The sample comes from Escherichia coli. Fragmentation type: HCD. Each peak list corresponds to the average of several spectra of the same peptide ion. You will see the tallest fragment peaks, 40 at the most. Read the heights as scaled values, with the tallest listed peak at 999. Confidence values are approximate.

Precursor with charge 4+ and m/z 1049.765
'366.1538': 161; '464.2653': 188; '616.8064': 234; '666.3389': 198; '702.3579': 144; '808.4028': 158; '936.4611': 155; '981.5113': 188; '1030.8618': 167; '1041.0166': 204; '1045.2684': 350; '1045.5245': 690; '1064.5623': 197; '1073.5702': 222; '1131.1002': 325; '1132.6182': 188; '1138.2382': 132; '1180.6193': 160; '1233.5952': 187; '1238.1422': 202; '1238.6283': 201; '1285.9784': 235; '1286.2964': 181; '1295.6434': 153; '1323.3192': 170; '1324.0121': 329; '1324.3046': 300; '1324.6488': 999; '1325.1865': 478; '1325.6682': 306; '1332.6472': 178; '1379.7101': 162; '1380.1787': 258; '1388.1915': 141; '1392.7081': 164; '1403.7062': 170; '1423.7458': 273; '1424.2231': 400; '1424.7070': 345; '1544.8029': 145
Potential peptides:
1) QVIDDAAAHLSEVAQGDDVDAIEQAIKN[+0.9840]VDKQTQDFAAR (low)
2) Q[+0.9840]VIDDAAAHLSEVAQGDDVDAIEQAIKNVDKQTQDFAAR (very low)
3) QVIDDAAAHLSEVAQ[+0.9840]GDDVDAIEQAIKNVDKQTQDFAAR (very low)
Ions assigned, taking the likeliest candidate:
'366.1538': 161 <?>; '464.2653': 188 <y4>; '616.8064': 234 <b12-H2O++>; '666.3389': 198 <b13-H2O++>; '702.3579': 144 <b14-NH3++>; '808.4028': 158 <y7>; '936.4611': 155 <y8>; '981.5113': 188 <?>; '1030.8618': 167 <?>; '1041.0166': 204 <?>; '1045.2684': 350 <parent-H2O++++>; '1045.5245': 690 <parent-NH3++++>; '1064.5623': 197 <y9>; '1073.5702': 222 <?>; '1131.1002': 325 <?>; '1132.6182': 188 <?>; '1138.2382': 132 <y31+++>; '1180.6193': 160 <?>; '1233.5952': 187 <b12-NH3>; '1238.1422': 202 <?>; '1238.6283': 201 <y22++>; '1285.9784': 235 <y36+++>; '1286.2964': 181 <y36+++ M+1>; '1295.6434': 153 <?>; '1323.3192': 170 <?>; '1324.0121': 329 <?>; '1324.3046': 300 <?>; '1324.6488': 999 <y24++>; '1325.1865': 478 <?>; '1325.6682': 306 <?>; '1332.6472': 178 <b13-NH3>; '1379.7101': 162 <?>; '1380.1787': 258 <y25-NH3++>; '1388.1915': 141 <?>; '1392.7081': 164 <?>; '1403.7062': 170 <b14-NH3>; '1423.7458': 273 <?>; '1424.2231': 400 <y26++>; '1424.7070': 345 <y26++ M+1>; '1544.8029': 145 <?>